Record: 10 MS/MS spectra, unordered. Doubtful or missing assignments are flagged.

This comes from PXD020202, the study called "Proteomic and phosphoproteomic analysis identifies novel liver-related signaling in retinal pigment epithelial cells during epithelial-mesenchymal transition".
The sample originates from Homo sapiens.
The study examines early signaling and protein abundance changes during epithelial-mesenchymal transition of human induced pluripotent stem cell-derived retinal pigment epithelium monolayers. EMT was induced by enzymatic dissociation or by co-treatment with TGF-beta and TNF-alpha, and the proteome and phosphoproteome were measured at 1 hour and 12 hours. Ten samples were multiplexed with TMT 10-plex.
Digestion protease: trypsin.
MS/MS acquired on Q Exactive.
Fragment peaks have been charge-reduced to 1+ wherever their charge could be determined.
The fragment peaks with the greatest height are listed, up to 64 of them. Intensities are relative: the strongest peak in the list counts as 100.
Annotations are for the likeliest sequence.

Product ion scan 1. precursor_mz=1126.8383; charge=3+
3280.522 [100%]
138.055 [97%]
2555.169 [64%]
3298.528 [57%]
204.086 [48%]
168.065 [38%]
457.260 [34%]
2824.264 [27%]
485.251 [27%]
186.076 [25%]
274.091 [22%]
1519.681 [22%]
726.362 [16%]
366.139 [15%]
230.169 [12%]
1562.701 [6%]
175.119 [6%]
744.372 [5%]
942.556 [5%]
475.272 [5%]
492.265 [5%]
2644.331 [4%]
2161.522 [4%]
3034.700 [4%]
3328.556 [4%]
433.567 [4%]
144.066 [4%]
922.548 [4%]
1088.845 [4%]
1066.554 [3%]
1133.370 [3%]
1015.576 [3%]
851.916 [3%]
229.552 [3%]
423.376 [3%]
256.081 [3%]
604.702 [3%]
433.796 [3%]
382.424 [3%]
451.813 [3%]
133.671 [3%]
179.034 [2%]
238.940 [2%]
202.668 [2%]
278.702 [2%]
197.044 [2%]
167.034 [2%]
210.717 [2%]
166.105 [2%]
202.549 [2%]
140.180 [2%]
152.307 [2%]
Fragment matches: y1 (175.119), y3 (485.251), y13 (1519.681), y22 (2555.169), y25 (2824.264), b3-H3PO4 (457.260), b6-H3PO4 (726.362), intact tag (230.169)
ID: (+229.16)-TGS(+79.97)PGDAPERPPLC(+57.02)DFSEGLSAPMDFYR (20%) or (+229.16)-TGSPGDAPERPPLC(+57.02)DFSEGLS(+79.97)APMDFYR (20%) or (+229.16)-TGSPGDAPERPPLC(+57.02)DFS(+79.97)EGLSAPMDFYR (15%)
Measured neutral mass: 3377.493 Da

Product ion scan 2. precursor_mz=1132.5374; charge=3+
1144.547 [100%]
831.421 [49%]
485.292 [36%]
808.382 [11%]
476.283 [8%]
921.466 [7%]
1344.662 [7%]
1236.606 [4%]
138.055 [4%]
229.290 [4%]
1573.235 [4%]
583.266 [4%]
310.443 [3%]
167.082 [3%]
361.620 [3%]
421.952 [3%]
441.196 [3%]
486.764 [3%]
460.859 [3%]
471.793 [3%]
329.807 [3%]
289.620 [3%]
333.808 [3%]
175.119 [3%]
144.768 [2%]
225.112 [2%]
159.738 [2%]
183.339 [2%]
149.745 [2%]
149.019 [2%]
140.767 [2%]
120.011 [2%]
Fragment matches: y1 (175.119), y4 (476.283), y7 (831.421), y10 (1144.547), y12 (1344.662), b3 (583.266), b5 (808.382), b6 (921.466), b9 (1236.606), b3-H3PO4 (485.292)
ID: (+229.16)-ATT(+79.97)PQLTDVSEDLDQQSLPSEPEETLSR (65%) or (+229.16)-AT(+79.97)TPQLTDVSEDLDQQSLPSEPEETLSR (20%)
Protein: Reticulophagy regulator 2 (RETREG2, Q8NC44) | Measured neutral mass: 3394.590 Da

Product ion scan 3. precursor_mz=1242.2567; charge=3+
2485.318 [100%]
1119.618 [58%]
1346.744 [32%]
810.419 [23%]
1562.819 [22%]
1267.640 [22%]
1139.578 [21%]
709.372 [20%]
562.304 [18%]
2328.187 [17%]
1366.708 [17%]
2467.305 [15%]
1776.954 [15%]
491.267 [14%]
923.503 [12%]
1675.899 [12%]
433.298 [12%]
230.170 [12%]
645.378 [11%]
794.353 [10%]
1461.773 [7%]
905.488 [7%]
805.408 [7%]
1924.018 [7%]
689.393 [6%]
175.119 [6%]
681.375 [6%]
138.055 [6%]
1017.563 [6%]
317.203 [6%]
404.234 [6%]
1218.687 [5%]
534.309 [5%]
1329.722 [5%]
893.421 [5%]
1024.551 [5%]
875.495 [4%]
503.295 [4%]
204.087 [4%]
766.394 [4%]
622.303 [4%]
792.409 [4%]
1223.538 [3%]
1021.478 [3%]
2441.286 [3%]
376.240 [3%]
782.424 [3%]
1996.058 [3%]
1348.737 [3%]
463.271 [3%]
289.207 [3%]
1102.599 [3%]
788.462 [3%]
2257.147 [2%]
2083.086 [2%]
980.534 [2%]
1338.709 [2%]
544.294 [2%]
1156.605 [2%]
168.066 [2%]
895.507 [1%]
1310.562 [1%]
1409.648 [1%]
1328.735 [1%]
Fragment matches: y2 (433.298), y4 (645.378), y5 (805.408), y7 (1017.563), b3 (622.303), b5 (794.353), b6 (893.421), b7 (1021.478), b9 (1223.538), b10 (1310.562), b11 (1409.648), intact tag (230.170)
ID: (+229.16)-NYDGDVQSDSVAQGYGSLGMM(+15.99)TSVLVC(+57.02)PDGK(+229.16) (45%) or (+229.16)-NYDGDVQSDSVAQGYGSLGM(+15.99)MTSVLVC(+57.02)PDGK(+229.16) (40%)
Protein: Isocitrate dehydrogenase [NADP] cytoplasmic (IDH1, O75874) | Measured neutral mass: 3723.748 Da

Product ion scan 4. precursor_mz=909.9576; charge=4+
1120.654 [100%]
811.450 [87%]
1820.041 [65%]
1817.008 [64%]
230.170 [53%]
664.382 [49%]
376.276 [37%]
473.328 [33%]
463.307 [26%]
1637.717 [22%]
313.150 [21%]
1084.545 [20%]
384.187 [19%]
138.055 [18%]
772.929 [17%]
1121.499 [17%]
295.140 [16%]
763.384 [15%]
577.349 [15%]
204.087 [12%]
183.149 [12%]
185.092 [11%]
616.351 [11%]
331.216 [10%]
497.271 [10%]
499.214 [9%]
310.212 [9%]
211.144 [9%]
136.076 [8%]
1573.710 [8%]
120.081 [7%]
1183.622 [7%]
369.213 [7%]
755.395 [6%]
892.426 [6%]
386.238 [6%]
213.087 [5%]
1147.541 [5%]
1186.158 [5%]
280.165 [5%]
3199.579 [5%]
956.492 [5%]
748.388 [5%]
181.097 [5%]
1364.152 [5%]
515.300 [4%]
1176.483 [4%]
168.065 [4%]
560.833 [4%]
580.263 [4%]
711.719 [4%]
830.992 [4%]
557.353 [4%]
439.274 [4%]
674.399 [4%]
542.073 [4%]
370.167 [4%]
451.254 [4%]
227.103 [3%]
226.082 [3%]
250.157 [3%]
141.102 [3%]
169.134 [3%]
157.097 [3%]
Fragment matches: y1 (376.276), y2 (463.307), y3 (577.349), y4 (664.382), y5 (811.450), y8 (1120.654), y8++ (560.833), b1 (331.216), b3 (515.300), b4 (616.351), b5 (763.384), b6 (892.426), b8 (1121.499), b13 (1637.717), b13-CH4SO (1573.710), internal PS-CO (157.097), internal PL-CO (183.149), internal PS (185.092), internal PL (211.144), internal DP (213.087), internal PSQ-H2O (295.140), internal PLV (310.212), internal PSQ (313.150), internal APSL (369.213), internal PSQA (384.187), internal PSLAQ (497.271), imm. F (120.081), intact tag (230.170)
ID: (+229.16)-TPSTM(+15.99)ENDSSNLDPSQAPSLAQPLVFSNSK(+229.16) (90%)
Protein: Ubiquitin-associated protein 2-like (UBAP2L, Q14157) | Measured neutral mass: 3635.801 Da

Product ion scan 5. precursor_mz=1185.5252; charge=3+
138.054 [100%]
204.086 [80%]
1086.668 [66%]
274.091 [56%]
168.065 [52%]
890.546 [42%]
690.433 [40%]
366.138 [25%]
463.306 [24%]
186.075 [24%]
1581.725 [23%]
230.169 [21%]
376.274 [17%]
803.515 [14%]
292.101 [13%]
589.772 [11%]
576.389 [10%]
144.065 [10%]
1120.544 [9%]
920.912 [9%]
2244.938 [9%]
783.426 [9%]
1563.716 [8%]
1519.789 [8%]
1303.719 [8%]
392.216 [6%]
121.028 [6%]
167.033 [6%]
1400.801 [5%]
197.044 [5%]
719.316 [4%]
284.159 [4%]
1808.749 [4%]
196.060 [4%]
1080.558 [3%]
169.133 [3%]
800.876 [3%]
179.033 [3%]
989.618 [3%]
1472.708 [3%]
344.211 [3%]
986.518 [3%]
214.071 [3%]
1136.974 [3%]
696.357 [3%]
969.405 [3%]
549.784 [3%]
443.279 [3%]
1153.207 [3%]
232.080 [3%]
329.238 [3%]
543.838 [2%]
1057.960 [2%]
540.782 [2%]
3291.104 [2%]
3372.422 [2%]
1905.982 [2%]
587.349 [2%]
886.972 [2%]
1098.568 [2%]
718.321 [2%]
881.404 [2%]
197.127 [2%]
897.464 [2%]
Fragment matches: y1 (376.274), y2 (463.306), y3 (576.389), y4 (690.433), y5 (803.515), y6 (890.546), y7 (989.618), y8 (1086.668), y8++ (543.838), y10 (1303.719), y12 (1519.789), b1 (344.211), b2 (443.279), b5 (881.404), b5-H3PO4 (783.426), b5-H3PO4++ (392.216), b8-H3PO4++ (589.772), b10-H3PO4++ (718.321), b13-H3PO4 (1808.749), b14-H3PO4++ (969.405), internal PVS (284.159), intact tag (230.169)
ID: (+229.16)-NVRS(+79.97)DIS(+79.97)DQEEDEESEGC(+57.02)PVSINLSK(+229.16) (99%)
Protein: Pericentriolar material 1 protein (PCM1, Q15154) | Measured neutral mass: 3553.554 Da

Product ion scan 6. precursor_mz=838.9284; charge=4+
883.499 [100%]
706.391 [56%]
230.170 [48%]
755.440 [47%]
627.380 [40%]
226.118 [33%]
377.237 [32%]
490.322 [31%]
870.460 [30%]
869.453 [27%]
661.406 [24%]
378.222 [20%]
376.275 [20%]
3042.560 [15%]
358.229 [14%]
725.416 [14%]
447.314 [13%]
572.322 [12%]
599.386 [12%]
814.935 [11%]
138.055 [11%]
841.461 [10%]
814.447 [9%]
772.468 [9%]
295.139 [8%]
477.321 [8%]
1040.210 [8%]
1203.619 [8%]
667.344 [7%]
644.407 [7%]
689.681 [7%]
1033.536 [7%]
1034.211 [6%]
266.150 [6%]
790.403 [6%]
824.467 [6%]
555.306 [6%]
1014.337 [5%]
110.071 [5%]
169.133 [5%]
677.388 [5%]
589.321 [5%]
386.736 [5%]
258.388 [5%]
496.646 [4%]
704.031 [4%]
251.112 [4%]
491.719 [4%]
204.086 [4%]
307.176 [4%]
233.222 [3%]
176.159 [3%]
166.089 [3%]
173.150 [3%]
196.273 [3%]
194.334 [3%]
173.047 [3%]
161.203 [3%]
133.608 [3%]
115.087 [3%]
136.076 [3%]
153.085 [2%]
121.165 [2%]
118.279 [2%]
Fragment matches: y1 (376.275), y2 (477.321), y4 (661.406), y5 (824.467), y11++ (725.416), b1 (358.229), b3 (572.322), b5 (814.447), b12-H3PO4++ (790.403), imm. Y (136.076), intact tag (230.170)
ID: (+229.16)-QVDLESNPQNRS(+79.97)PESRPSVVYPSTK(+229.16) (50%) or (+229.16)-QVDLES(+79.97)NPQNRSPESRPSVVYPSTK(+229.16) (35%)
Protein: Probable helicase with zinc finger domain (HELZ, P42694) | Measured neutral mass: 3351.684 Da

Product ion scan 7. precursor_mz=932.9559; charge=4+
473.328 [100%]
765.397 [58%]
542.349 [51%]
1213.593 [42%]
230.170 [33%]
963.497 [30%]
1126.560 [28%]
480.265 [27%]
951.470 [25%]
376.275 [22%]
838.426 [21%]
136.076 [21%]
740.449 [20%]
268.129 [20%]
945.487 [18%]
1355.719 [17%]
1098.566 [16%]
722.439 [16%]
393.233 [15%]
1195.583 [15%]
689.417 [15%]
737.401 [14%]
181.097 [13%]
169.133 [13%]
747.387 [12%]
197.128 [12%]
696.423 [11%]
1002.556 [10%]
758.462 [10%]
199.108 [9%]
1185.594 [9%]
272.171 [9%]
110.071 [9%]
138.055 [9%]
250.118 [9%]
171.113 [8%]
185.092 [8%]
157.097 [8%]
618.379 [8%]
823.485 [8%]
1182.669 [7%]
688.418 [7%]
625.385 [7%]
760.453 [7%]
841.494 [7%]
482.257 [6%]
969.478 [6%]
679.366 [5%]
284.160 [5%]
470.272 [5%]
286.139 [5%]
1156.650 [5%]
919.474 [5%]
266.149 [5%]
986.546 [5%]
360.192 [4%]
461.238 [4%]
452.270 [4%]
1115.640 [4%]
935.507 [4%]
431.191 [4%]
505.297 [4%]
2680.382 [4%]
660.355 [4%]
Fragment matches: y2 (272.171), y4 (470.272), y9 (969.478), b2 (505.297), b3 (618.379), b4 (689.417), b5 (760.453), b7 (1002.556), b8 (1115.640), y9-H2O (951.470), imm. H (110.071), intact tag (230.170)
ID: (+229.16)-QFIAAQNLGPASGHGTPASS(+79.97)PSSSSLPSPMSPTPR (20%) or (+229.16)-QFIAAQNLGPASGHGT(+79.97)PASSPSSSSLPSPMSPTPR (15%) or (+229.16)-QFIAAQNLGPASGHGTPASSPSSSSLPS(+79.97)PMSPTPR (10%) or (+229.16)-QFIAAQNLGPASGHGTPASSPSSSSLPSPMS(+79.97)PTPR (10%)
Measured neutral mass: 3727.794 Da

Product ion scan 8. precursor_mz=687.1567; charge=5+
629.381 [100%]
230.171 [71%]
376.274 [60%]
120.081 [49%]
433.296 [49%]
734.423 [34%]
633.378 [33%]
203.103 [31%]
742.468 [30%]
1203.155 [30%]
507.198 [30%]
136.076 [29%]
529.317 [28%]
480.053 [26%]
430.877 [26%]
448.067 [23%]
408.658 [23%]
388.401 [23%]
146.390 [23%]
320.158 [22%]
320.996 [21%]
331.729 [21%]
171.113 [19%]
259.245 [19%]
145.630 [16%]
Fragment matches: y1 (376.274), y2 (433.296), y4 (633.378), y5 (734.423), b4 (629.381), b5 (742.468), imm. F (120.081), imm. Y (136.076), intact tag (230.171)
ID: (+229.16)-ALQSLATVFSSSGYQGETDLNDAITEAGK(+229.16) (60%)
Measured neutral mass: 3430.747 Da

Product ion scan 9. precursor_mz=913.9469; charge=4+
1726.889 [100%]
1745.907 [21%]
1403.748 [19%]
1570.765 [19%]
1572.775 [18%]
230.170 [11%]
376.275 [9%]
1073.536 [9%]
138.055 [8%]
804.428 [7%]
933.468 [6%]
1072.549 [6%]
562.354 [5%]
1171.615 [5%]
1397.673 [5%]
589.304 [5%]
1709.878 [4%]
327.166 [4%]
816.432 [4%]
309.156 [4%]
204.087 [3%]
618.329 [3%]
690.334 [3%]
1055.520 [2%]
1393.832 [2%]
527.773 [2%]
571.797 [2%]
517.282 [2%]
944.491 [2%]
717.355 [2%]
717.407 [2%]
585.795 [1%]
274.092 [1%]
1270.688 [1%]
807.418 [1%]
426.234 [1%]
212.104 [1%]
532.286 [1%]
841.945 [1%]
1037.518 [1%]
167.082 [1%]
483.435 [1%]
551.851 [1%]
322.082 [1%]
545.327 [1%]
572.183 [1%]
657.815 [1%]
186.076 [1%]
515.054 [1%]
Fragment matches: y4 (532.286), y5 (589.304), y6 (717.355), y7 (816.432), y8 (944.491), y9 (1072.549), y10 (1171.615), y11 (1270.688), b3 (517.282), b4 (618.329), b5 (717.407), b6 (804.428), b7 (933.468), y9-NH3 (1055.520), y9-H2O++ (527.773), b9-H3PO4 (1073.536), intact tag (230.170)
ID: (+229.16)-ASETVSEAS(+79.97)PGSTASQTGVPTQVVQQVQGTQQR (85%)
Protein: MHC class II regulatory factor RFX1 (RFX1, P22670) | Measured neutral mass: 3651.758 Da

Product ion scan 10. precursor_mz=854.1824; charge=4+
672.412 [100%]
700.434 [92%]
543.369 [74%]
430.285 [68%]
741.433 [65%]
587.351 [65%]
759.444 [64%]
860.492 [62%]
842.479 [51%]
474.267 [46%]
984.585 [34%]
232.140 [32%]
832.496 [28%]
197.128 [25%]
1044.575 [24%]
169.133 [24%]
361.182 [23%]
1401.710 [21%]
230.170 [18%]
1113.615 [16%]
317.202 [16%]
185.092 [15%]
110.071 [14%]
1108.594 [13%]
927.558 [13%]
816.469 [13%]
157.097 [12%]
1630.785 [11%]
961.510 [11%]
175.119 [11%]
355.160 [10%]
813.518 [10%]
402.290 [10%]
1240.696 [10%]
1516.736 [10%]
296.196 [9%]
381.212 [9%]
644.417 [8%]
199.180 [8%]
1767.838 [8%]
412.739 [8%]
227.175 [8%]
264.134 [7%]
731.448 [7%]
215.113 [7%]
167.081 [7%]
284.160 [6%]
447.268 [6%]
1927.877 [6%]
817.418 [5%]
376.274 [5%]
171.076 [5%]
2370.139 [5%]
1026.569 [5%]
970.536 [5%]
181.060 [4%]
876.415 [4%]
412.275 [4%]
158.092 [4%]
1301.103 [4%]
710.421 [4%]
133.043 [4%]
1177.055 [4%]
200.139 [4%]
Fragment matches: y1 (175.119), y2 (232.140), y3 (361.182), y4 (474.267), y5 (587.351), y6 (700.434), y7 (813.518), y8 (927.558), y9 (984.585), y10 (1113.615), y12 (1401.710), y13 (1516.736), y14 (1630.785), y15 (1767.838), y16 (1927.877), y20 (2370.139), b1 (317.202), b2 (430.285), b3 (543.369), b4 (672.412), b5 (759.444), b6 (860.492), b8 (1044.575), b10 (1240.696), b21++ (1301.103), y1-NH3 (158.092), y2-NH3 (215.113), y20-NH3++ (1177.055), b2-H2O (412.275), b5-H2O (741.433), b6-H2O (842.479), b8-H2O (1026.569), a2 (402.290), a4 (644.417), a5 (731.448), a6 (832.496), internal PS-CO (157.097), internal PS-H2O (167.081), internal PV-CO (169.133), internal PS (185.092), internal PV (197.128), internal LL-CO (199.180), internal LL (227.175), internal SPV (284.160), internal PVV (296.196), internal PSPV (381.212), imm. H (110.071), imm. C(cam) (133.043), intact tag (230.170)
ID: (+229.16)-SLLESTPSPVVFC(+57.02)HNDC(+57.02)QEGNILLLEGR (99%)
Protein: Choline kinase alpha (CHKA, P35790) | Measured neutral mass: 3412.700 Da